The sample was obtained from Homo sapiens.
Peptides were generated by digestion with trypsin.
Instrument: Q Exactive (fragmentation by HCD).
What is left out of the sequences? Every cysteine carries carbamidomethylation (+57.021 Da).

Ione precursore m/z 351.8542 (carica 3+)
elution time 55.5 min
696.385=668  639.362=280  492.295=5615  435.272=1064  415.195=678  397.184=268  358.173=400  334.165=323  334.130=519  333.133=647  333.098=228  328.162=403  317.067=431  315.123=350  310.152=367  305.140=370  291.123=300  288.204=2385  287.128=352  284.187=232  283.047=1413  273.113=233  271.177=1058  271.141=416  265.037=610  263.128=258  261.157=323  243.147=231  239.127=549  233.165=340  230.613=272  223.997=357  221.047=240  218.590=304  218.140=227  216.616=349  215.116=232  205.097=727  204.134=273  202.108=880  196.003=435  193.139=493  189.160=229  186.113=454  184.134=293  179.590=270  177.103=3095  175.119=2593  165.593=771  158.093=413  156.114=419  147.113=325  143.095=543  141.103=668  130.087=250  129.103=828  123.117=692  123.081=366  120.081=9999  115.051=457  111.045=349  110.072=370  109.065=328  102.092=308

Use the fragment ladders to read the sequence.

The precursor appears at m/z 351.8542 with charge 3+; its neutral mass is 1052.541 Da.

y series read C-terminus first; origin at water plus a proton (19.018):
y1 175.119: +156.101 = R
y2 288.204: +113.085 = L/I
y3 435.272: +147.068 = F
y4 492.295: +57.023 = G
y5 639.362: +147.067 = F
y6 696.385: +57.023 = G
Mass difference, last y ion to MH+: 357.16 = an unresolved gap

b ions in order from the N-terminus, measured from a proton (1.007):
b ion 358.173: +357.166 = an unresolved gap
b ion 415.195: +57.022 = G

Combined: <gap 357.166>GFGFLR. These steps give only the mass of each gap. Each L may be isoleucine.

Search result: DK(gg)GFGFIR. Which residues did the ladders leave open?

357.166 Da is DK(gg), whose residues add up to 357.165.
Whole peptide: calculated 1052.540 Da, measured 1052.541.

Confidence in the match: 99%
Peaks accounted for:
  175.12 y(1)
  288.20 y(2)
  435.27 y(3)
  218.14 y(3)++
  492.30 y(4)
  639.36 y(5)
  696.39 y(6)
  358.17 b(2)
  179.59 b(2)++
  415.20 b(3)
  158.09 y(1)-NH3
  271.18 y(2)-NH3
  397.18 b(3)-H2O
  177.10 internal-GF-CO
  205.10 internal-GF
  120.08 imm F